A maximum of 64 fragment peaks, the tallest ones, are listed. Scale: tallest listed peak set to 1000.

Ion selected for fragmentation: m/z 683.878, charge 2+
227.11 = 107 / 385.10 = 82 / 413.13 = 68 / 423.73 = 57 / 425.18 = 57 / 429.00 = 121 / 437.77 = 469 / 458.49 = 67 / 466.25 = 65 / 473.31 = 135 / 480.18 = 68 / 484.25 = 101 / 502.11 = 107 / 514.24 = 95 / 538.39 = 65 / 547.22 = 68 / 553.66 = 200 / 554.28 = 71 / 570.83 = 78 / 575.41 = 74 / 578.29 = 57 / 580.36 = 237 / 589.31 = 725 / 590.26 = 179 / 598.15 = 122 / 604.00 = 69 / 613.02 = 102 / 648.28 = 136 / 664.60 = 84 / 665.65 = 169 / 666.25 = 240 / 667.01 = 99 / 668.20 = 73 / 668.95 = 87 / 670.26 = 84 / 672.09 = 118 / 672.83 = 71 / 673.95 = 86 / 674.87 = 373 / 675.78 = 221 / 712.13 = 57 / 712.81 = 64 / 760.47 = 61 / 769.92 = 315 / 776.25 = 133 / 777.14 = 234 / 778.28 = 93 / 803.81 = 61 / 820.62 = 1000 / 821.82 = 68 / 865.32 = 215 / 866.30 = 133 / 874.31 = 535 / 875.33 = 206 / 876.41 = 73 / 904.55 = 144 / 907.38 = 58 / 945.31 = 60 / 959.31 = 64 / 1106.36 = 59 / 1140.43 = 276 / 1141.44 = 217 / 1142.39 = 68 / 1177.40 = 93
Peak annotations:
| m/z | ion |
|---|---|
| 425.18 | y3 |
| 538.39 | y4 |
| 865.32 | y7 |
| 1140.43 | y10 |
| 570.83 | y10^2 |
| 227.11 | b2 |
| 502.11 | b5 |
| 484.25 | b5-18 |
| 674.87 | parent-18^2 |
| 866.30 | y7 isotope |
| 1141.44 | y10 isotope |
Top candidate: LITSSPVMLFMK 90%
Modifications: none
Calculated monoisotopic mass: 1365.7400 Da
Cleavages seen: 4 of 11
Observed mass: 1365.741 Da
Residues the ladder does not order: T3-S5, P6-M8, F10-K12

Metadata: Cleavage enzyme: trypsin. The peptide ions were fragmented by CID. MS2 resolution: low (0.5 m/z tolerance).